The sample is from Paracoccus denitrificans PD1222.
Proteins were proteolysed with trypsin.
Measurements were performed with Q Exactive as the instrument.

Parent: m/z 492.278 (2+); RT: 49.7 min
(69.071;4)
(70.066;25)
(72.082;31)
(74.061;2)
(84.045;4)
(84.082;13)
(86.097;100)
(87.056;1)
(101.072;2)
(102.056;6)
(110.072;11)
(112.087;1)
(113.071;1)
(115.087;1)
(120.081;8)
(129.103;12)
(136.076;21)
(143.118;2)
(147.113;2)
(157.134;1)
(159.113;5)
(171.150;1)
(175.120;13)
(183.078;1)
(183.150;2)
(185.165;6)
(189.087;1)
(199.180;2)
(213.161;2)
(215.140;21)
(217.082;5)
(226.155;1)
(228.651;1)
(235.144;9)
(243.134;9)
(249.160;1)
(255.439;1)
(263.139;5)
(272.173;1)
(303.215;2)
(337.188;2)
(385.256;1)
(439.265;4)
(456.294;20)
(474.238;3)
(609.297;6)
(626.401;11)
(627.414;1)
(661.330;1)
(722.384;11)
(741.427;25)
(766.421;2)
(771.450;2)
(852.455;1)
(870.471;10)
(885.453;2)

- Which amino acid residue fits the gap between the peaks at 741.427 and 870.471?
  Here the gap is 129.044, a match for glutamate (E) with its residue mass of 129.043.

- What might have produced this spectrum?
  1. IEDGLPLAR, probability 99%

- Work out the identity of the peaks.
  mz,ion
70.066,imm(P)
84.045,imm(E-H2O)
86.097,imm(L/I)
102.056,imm(E)
112.087,imm(R-NH3)
175.120,y1
215.140,a2
228.651,y4(2+)
243.134,b2
439.265,y4-NH3
456.294,y4
626.401,y6
741.427,y7
852.455,y8-H2O
870.471,y8

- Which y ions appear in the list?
  y1, y4, y6, y7 and y8.

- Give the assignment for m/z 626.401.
  The peak at m/z 626.401 comes from y6, that is, the last 6 residues (GLPLAR), charge 1+.